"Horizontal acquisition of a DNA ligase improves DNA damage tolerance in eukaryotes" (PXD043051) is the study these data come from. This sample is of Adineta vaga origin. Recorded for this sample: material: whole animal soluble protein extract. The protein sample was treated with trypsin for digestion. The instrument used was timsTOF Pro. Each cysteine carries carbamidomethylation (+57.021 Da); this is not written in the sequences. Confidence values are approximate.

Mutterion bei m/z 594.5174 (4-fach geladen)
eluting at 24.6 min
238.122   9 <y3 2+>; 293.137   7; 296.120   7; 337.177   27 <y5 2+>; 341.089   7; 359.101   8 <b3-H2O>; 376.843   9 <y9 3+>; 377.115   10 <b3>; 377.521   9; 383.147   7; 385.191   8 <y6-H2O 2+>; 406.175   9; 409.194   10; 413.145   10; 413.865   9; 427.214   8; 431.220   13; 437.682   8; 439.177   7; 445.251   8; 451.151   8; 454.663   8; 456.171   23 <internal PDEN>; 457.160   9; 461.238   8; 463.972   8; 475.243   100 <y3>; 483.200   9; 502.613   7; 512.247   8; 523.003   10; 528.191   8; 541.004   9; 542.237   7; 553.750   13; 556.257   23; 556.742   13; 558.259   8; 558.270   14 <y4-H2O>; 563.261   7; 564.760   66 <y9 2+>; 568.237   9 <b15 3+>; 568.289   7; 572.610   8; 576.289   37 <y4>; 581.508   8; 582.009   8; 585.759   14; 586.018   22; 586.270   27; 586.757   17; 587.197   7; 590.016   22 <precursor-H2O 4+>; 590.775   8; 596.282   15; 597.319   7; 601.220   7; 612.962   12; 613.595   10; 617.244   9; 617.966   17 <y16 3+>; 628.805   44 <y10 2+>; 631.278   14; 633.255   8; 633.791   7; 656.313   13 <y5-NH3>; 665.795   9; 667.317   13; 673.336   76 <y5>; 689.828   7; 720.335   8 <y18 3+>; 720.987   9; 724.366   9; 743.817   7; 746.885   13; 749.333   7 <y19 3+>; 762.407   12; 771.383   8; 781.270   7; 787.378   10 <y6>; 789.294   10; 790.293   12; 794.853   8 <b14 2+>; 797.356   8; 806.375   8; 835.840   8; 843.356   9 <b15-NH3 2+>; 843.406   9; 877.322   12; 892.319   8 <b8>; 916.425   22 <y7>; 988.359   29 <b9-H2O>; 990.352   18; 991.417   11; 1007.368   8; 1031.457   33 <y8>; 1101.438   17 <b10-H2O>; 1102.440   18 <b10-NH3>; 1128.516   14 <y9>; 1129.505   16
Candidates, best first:
* ESCFHSSGNIKPDENPTHYR, very strong, 99%
Calculated monoisotopic mass: 2374.0397 Da
Intensity explained: 49%
Backbone bonds with an ion: 13 of 19
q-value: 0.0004
Order not fixed by the main ion series: H5-G8, N9-I10, H18-R20